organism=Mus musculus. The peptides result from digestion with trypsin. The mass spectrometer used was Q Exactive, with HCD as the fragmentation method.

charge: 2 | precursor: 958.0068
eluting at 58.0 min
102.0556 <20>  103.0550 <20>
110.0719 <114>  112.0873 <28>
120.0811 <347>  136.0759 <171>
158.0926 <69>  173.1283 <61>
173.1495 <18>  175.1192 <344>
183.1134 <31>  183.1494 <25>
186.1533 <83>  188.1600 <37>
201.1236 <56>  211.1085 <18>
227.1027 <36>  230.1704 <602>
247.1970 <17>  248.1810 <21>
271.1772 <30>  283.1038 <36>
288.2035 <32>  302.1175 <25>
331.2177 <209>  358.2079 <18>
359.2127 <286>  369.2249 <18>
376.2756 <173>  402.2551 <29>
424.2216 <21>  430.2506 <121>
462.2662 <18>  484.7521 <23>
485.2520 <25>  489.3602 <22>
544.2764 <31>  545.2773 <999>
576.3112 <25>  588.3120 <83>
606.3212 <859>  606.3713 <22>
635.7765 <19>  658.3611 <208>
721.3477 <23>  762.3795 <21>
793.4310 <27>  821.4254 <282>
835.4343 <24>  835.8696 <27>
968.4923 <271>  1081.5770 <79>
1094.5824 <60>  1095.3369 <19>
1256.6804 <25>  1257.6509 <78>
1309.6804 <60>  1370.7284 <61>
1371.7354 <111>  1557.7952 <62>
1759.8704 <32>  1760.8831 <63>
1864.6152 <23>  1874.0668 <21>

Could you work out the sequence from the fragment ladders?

With m/z 958.0068 and charge 2+, the precursor has a neutral mass of 1913.999 Da.

The y series is read from the C-terminus and starts from water plus a proton (19.018):
y1 175.1192: +156.1014 = R
y2 288.2035: +113.0843 = L/I
y4 462.2662: +174.0627 = tentatively S + S
y6 606.3212: +144.0550 = a gap (could be G + S, in either order)
y7 721.3477: +115.0265 = D
y? 1094.5824: +373.2347 = a gap of unknown composition
y? 1257.6509: +163.0685 = Y
y? 1370.7284: +113.0775 = L/I
Spacing between the final y ion and MH+: 544.28 = a gap (could be E + W, after taking off the terminal +229.16, in either order)

b ladder (N-terminus first), start = proton (1.007):
b1 359.2127: +358.2054 = E with the terminal +229.16
b2 430.2506: +71.0379 = A
b3 545.2773: +115.0267 = D
b4 658.3611: +113.0838 = L/I
b5 821.4254: +163.0643 = Y
b6 968.4923: +147.0669 = F
b7 1081.5770: +113.0847 = L/I
b9 1309.6804: +228.1034 = a gap (could be D + L/I, or E + V, or M + P, or N + N, in either order)

Given the precursor mass, the b ion at 1081.5770 and the y ion at 721.3477 break bonds that are 113.09 apart: L/I

Combined: [TMT6plex]-EADLYFLLD{144.0550}{174.0627}LR. These steps give only the mass of each gap. Mass does not tell L from I, so L stands for either.

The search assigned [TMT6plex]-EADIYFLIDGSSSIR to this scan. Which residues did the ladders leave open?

144.0550 = GS (calculated 144.053)
174.0627 = SS (calculated 174.064)
Peptide mass: 1913.994 Da (calculated).

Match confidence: firm, 99%
Identified fragments: 102.0556 Imm-E | 112.0873 Imm-R-NH3 | 120.0811 Imm-F | 136.0759 Imm-Y | 158.0926 y1-NH3+ | 173.1283 int(SI-CO) | 175.1192 y1+ | 183.1134 int(SI-H2O) | 201.1236 int(SI) | 230.1704 intact tag | 271.1772 y2-NH3+ | 288.2035 y2+ | 331.2177 a1+ | 358.2079 y3-NH3+ | 359.2127 b1+ | 402.2551 a2+ | 424.2216 int(IYF) | 430.2506 b2+ | 462.2662 y4+ | 545.2773 b3+ | 588.3120 y6-H2O+ | 606.3212 y6+ | 658.3611 b4+ | 721.3477 y7+ | 793.4310 a5+ | 821.4254 b5+ | 968.4923 b6+ | 1081.5770 b7+ | 1094.5824 y10+ | 1257.6509 y11+ | 1309.6804 b9+ | 1370.7284 y12+